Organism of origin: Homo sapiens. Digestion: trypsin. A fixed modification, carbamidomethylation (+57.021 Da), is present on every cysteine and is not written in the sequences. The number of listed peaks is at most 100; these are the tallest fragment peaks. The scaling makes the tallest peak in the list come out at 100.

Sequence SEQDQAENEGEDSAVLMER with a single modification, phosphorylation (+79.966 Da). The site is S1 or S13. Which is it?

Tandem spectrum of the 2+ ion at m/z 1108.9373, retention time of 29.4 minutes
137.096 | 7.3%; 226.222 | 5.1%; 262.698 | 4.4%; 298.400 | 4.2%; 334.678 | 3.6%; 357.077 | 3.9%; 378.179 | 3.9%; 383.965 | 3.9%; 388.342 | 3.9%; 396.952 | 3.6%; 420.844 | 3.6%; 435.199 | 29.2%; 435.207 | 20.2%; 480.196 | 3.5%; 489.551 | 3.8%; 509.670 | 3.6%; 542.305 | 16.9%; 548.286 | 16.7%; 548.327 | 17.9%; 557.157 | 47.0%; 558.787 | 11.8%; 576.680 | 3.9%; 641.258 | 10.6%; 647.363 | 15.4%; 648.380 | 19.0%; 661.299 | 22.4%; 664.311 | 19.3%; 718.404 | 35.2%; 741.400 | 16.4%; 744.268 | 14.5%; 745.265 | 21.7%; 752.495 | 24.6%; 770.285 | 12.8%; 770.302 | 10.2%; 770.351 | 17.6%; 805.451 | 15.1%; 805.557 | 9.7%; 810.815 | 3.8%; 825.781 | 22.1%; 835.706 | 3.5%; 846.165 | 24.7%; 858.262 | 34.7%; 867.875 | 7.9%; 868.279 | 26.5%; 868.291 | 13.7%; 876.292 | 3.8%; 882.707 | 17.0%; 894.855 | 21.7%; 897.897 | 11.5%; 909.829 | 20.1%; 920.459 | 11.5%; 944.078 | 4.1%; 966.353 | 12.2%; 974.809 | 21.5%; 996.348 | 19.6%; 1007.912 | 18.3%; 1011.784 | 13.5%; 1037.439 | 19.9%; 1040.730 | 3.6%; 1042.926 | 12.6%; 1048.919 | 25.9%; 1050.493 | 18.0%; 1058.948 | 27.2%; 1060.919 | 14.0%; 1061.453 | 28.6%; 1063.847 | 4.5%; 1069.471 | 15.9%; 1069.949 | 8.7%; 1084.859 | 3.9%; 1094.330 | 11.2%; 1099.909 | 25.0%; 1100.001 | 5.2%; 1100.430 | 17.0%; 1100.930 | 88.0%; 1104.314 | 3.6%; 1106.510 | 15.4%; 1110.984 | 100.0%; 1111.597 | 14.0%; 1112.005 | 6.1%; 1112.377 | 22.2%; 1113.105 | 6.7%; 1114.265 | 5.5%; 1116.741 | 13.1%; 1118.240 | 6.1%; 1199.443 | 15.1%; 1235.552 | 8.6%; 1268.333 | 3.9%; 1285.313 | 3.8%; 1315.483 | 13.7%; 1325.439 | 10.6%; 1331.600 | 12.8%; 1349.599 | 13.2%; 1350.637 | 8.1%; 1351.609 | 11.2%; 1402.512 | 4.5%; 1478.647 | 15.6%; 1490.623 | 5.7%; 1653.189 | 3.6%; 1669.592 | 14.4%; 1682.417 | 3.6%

Site: S1. Peptide: S(ph)EQDQAENEGEDSAVLMER. Ion(s) b7 at 868.279, y10 at 1106.510 and y13 at 1478.647: match for S1, no match for S13.

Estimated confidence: high, 99%
Peak assignments:
  435.199 y3
  548.286 y4
  641.258 b6-H3PO4
  647.363 y5
  718.404 y6
  770.302 b7-H3PO4
  868.279 b7
  920.459 y8
  1094.330 b9-NH3
  1099.909 precursor-H2O++
  1100.430 precursor-NH3++
  1106.510 y10
  1199.443 b11-H3PO4
  1235.552 y11
  1331.600 y12-H2O
  1349.599 y12
  1478.647 y13
  1669.592 b15